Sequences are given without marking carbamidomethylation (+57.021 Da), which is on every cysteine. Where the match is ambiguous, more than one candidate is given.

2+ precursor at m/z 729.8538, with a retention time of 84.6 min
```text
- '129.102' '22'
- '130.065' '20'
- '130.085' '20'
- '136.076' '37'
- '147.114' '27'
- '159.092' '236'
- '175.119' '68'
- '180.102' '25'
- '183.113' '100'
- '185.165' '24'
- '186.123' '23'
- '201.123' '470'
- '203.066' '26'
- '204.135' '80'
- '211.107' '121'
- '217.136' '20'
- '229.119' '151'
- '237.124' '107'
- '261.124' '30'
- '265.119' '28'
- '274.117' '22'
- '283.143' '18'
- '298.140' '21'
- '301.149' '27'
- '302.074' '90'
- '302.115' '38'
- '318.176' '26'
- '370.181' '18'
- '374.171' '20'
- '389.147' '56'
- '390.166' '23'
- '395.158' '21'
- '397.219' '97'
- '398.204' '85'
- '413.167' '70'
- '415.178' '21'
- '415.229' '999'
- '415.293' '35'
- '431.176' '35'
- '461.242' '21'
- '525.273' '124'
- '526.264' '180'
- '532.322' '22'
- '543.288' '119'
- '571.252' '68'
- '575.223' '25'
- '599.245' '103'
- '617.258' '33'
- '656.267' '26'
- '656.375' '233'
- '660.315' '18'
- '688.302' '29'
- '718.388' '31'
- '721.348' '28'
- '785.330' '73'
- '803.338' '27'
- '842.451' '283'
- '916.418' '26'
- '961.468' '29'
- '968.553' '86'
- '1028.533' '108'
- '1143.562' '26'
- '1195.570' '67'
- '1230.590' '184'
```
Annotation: y1 +K at 147.114, y2 +G at 204.135, y3 +N at 318.176, y4 +P at 415.229, y5 +Q at 543.288, y6 +L at 656.375, y7 +W at 842.451, y8 +W at 1028.533, y9 +D at 1143.562, y10 +S at 1230.590, b2 +EV at 229.119, b4 +SD at 431.176, b5 +W at 617.258, b6 +W at 803.338, b7 +L at 916.418, y1-H2O at 129.102, y1-NH3 at 130.085, y2-H2O at 186.123, y3-NH3 at 301.149, y4-H2O at 397.219, y4-NH3 at 398.204, y5-NH3 at 526.264, b2-H2O at 211.107, b3-H2O at 298.140, b4-H2O at 413.167, b5-H2O at 599.245, b6-H2O at 785.330, a2 at 201.123, prec-NH3 2+ at 721.348, internal SD at 203.066, internal DW-CO at 274.117, internal DW at 302.115, internal SDW at 389.147, internal SDWW at 575.223, W immonium at 159.092
Sequence: EVSDWWLQPNGK, probability 99%
Molecular formula: C67H95N17O20
Theoretical neutral mass: 1457.6939 Da
Share of listed intensity explained: 77%
Cleavages seen: 10 of 11
Protein's organism: Liquorilactobacillus hordei
Observed mass: 1457.693 Da
Stretches of unproven order: E1-V2

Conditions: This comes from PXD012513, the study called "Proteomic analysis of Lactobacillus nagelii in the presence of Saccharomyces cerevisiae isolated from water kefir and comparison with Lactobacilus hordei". Sample details: organism: Liquorilactobacillus hordei; strain: TMW 1.1822; material: whole culture cells; treatment: none (single culture); time: 10 hour; medium: water kefir medium. Proteins were proteolysed with trypsin. Spectra were acquired by HCD fragmentation; the instrument was Q Exactive HF.